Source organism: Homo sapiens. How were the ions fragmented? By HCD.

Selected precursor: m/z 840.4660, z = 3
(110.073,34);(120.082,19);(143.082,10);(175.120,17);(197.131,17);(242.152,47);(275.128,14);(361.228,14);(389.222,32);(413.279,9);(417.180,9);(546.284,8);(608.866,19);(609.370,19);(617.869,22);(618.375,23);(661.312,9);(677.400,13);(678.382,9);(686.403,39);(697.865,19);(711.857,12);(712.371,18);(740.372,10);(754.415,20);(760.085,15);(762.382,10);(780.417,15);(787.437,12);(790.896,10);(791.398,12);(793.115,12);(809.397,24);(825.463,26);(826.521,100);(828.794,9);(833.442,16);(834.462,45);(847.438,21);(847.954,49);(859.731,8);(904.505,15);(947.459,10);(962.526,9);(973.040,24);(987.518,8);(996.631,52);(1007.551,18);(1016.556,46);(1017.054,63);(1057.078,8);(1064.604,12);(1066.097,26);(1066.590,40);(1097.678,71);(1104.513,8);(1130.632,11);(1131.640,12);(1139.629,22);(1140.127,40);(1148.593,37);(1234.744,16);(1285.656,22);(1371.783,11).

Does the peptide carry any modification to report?
No, none.

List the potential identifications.
AAVFVSHLHADHHTGLPSILLQR
Estimated confidence: very strong, 99%

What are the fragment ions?
110.07 = imm(H), 120.08 = imm(F), 143.08 = b2, 175.12 = y1, 242.15 = b3, 275.13 = HH internal, 361.23 = a4, 389.22 = b4, 608.87 = y11-H2O²⁺, 609.37 = y11-H2O²⁺ isotope, 617.87 = y11²⁺, 618.38 = y11²⁺ isotope, 677.40 = y12-H2O²⁺, 686.40 = y12²⁺, 711.86 = b13²⁺, 712.37 = b7, 760.09 = y20³⁺, 762.38 = b14²⁺, 790.90 = b15²⁺, 791.40 = b15²⁺ isotope, 825.46 = b8, 826.52 = y7, 834.46 = precursor-H2O³⁺, 847.44 = b16²⁺, 847.95 = y15²⁺, 904.51 = y16²⁺, 962.53 = b9, 973.04 = y17²⁺, 996.63 = y9, 1007.55 = y18-H2O²⁺, 1016.56 = y18²⁺, 1017.05 = y18²⁺ isotope, 1057.08 = y19-H2O²⁺, 1066.10 = y19²⁺, 1066.59 = y19²⁺ isotope, 1097.68 = y10, 1130.63 = y20-H2O²⁺, 1139.63 = y20²⁺, 1140.13 = y20²⁺ isotope, 1148.59 = b11, 1234.74 = y11, 1285.66 = b12, 1371.78 = y12